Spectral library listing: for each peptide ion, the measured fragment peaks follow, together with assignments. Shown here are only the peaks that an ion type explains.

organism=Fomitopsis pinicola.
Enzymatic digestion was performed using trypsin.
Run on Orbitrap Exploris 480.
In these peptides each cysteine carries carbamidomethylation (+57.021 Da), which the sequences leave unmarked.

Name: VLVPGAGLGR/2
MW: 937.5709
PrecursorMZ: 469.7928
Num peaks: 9
155.082 99 int(PG)
175.119 158 y1
185.165 448 a2
213.160 829 b2
314.183 447 y7(2+)
473.289 78 y5
530.303 228 y6
627.359 999 y7
726.428 180 y8
Reliability: firm, 99%

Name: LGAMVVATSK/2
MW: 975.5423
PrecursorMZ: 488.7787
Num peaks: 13
129.103 163 y1-18
130.087 54 y1-17
143.118 999 a2
147.113 117 y1
171.113 447 b2
242.150 137 b3
335.195 59 y3
406.232 72 y4
505.300 112 y5
604.366 182 y6
735.404 70 y7
806.450 99 y8
863.467 168 y9
Reliability: firm, 99%